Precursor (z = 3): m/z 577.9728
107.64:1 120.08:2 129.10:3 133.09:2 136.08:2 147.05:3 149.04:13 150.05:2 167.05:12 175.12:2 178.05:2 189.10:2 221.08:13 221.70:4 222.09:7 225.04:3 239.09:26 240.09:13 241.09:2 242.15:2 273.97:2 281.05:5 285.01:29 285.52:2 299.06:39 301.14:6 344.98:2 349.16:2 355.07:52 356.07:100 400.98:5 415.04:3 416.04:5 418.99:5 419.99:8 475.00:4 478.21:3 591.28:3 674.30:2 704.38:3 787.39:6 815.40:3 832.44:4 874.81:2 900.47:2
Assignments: 175.12: y1+ +R, 349.16: y2+ +C(+71.04), 478.21: y3+ +E, 591.28: y4+ +L, 704.38: y5+ +L, 832.44: y6+ +Q, 674.30: b7+, 787.39: b8+ +L, 900.47: b9+ +L, 815.40: y6-NH3+
Putative IDs:
#1 KGSTGENLLQLLEC(+71.04)R - tentative, 40%
#2 none of these - tentative, 60%
Precursor neutral mass: 1730.897 Da

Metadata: The peptides come from proteins digested with trypsin. MS/MS acquired on Orbitrap Fusion. Peaks come from MaxQuant's processed lists, in which most multiply charged fragments are given as 1+.